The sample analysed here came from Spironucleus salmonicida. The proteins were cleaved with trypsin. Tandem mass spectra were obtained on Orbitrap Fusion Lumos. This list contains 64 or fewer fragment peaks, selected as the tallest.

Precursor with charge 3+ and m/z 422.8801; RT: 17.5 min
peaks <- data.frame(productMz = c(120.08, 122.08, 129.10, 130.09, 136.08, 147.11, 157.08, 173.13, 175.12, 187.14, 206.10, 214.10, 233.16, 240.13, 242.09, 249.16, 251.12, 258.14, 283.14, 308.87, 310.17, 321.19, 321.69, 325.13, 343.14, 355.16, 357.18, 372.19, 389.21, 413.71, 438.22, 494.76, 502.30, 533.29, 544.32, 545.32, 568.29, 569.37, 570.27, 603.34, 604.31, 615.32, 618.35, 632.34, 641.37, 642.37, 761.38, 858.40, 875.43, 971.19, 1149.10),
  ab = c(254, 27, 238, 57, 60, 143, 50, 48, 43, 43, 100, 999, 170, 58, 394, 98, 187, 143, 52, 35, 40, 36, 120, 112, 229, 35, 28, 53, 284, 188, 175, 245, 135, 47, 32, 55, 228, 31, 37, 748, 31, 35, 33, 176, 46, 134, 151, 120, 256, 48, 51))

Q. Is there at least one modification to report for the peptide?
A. Negative.

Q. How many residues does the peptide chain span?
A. It contains 10 residues.

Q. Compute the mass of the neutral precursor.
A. It is 1265.618 Da, since (m/z − 1.00728) × 3 gives that value.

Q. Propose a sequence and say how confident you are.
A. MFINESNRQK 98%

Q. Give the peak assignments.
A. 120.08: imm. F, 129.10: y1-H2O, 130.09: y1-NH3, 147.11: y1, 251.12: a2, 258.14: y2-NH3, 357.18: int(INE), 438.22: y7^2+, 494.76: y8^2+, 568.29: y9^2+, 615.32: y5-NH3, 632.34: y5, 761.38: y6, 858.40: y7-NH3, 875.43: y7

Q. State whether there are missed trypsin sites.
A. No cut occurred after R8, so the count is 1.